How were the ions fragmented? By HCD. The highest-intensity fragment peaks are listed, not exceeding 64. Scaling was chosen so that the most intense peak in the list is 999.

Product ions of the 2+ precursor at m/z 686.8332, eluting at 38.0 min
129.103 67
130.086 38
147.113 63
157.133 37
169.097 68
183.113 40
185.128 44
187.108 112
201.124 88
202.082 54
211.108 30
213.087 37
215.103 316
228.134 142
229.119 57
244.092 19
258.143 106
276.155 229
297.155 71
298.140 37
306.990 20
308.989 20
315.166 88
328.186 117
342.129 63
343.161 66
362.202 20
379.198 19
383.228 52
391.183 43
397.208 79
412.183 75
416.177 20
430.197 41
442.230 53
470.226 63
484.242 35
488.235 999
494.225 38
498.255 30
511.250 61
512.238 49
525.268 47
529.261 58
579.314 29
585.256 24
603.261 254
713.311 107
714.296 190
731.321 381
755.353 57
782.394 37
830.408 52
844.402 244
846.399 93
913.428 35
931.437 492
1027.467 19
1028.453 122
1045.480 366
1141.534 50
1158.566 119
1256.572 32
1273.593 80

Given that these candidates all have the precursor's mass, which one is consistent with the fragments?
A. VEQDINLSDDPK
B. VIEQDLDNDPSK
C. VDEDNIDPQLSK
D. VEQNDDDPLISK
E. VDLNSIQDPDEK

Choice E, VDLNSIQDPDEK.

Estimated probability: 0.99
Marked peaks: 488.235 (y4) | 931.437 (y8) | 731.321 (y6) | 1045.480 (y9) | 215.103 (b2) | 603.261 (y5) | 844.402 (y7) | 276.155 (y2) | 714.296 (y6-17) | 228.134 (int. LN) | 1028.453 (y9-17) | 1158.566 (y10) | 328.186 (b3) | 187.108 (a2) | 713.311 (y6-18) | 258.143 (y2-18) | 315.166 (int. LNS) | 201.124 (int. SI) | 1273.593 (y11) | 297.155 (int. LNS-18) | 129.103 (y1-18) | 343.161 (int. DLN) | 470.226 (y4-18) | 342.129 (int. PDE) | 147.113 (y1) | 511.250 (b5-18) | 529.261 (b5) | 229.119 (int. DL) | 202.082 (int. NS) | 442.230 (b4) | 1141.534 (y10-17) | 512.238 (b5-17) | 391.183 (y3) | 183.113 (int. SI-18) | 130.086 (y1-17) | 213.087 (int. DP) | 913.428 (y8-18) | 1256.572 (y11-17) | 585.256 (y5-18) | 1027.467 (y9-18) | 244.092 (int. QD)